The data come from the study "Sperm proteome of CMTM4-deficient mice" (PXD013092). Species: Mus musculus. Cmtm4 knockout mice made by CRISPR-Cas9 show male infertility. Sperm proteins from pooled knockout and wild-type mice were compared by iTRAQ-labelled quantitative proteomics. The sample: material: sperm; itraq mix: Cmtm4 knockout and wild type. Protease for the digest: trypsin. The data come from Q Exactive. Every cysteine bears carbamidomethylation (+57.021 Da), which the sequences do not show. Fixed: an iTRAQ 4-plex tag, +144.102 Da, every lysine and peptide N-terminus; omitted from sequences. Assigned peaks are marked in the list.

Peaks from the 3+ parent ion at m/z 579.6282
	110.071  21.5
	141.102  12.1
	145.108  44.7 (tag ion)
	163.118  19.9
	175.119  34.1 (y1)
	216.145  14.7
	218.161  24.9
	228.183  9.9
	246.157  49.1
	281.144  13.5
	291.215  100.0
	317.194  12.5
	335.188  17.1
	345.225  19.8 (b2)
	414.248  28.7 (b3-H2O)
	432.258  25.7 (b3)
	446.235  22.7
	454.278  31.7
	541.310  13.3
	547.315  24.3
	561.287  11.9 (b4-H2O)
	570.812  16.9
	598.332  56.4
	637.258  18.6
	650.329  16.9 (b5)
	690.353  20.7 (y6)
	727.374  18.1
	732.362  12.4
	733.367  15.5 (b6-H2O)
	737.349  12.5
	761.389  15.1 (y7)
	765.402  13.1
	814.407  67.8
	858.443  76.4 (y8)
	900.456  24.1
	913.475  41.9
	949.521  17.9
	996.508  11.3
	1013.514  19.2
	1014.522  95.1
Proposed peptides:
1. ISSM[Oxidation]ATQPANTQATR (0.99)
Formula: C67[13C]3H121N22[15N]O26S | Intensity explained: 28% | Bond coverage: 7 of 14 | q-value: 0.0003 | Protein: Sperm equatorial segment protein 1 (Spesp1, Q9D5A0) | Residues: 197-211 | Stretches of unproven order: I1-S2, M4-A5, T6-Q7, N10-T14